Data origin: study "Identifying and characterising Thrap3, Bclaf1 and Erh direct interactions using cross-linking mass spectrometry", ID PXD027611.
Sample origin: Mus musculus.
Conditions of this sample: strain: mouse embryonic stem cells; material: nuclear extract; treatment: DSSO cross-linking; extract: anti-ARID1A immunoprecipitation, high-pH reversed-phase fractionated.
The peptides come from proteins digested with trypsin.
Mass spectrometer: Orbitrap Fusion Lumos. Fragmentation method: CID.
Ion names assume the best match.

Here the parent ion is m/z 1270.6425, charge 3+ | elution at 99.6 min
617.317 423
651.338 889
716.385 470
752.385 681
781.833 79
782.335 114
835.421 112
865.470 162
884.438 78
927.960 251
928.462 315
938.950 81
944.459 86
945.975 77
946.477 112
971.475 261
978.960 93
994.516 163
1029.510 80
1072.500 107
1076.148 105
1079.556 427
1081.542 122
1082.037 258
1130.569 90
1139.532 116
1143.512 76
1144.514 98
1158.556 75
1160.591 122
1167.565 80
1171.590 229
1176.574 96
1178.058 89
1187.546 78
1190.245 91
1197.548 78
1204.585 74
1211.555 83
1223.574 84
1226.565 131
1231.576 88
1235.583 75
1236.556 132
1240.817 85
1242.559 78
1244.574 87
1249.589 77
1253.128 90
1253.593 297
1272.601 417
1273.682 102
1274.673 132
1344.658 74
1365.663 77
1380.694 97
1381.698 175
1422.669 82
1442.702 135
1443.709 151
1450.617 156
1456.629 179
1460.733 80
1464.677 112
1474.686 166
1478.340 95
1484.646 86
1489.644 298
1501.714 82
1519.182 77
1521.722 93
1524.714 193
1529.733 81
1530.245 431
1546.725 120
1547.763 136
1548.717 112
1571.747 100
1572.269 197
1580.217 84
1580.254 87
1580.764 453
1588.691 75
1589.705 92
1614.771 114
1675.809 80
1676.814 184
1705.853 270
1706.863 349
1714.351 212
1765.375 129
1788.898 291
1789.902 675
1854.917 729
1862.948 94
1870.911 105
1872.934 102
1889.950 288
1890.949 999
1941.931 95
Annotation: none made
Leading candidate: no reliable match
Precursor neutral mass: 3808.906 Da